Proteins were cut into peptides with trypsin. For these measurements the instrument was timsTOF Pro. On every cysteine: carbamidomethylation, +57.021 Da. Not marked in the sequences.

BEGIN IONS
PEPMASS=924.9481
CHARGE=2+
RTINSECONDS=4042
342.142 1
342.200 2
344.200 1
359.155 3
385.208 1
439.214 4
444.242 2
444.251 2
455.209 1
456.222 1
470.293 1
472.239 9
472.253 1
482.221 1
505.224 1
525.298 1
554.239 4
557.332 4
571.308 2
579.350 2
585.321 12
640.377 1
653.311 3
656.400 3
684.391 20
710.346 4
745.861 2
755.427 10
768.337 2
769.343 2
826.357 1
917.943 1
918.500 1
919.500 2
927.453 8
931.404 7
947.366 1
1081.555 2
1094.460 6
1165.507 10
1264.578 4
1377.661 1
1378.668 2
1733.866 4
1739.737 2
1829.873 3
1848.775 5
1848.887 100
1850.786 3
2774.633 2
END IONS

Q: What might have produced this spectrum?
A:
1. DKDLLVAYYDVDYEK (prob. 0.99)

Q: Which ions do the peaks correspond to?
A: 439.214 = y(3)+; 554.239 = y(4)+; 653.311 = y(5)+; 768.337 = y(6)+; 931.404 = y(7)+; 1094.460 = y(8)+; 1165.507 = y(9)+; 1264.578 = y(10)+; 1377.661 = y(11)+; 745.861 = y(12)++; 1733.866 = y(14)+; 359.155 = b(3)+; 472.239 = b(4)+; 585.321 = b(5)+; 684.391 = b(6)+; 755.427 = b(7)+; 918.500 = b(8)+; 1081.555 = b(9)+; 455.209 = b(4)-NH3+; 444.242 = a(4)+; 557.332 = a(5)+; 656.400 = a(6)+; 1848.887 = parent+; 342.200 = int(DLL); 470.293 = int(KDLL); 1378.668 = y(11)+ M+1

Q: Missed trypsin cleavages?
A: 1 skipped, after K2.

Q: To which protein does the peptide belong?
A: Protein disulfide-isomerase (A0A8C7S5D5, Oncorhynchus mykiss), residues 246 to 260; number of other genes with the same peptide: 6.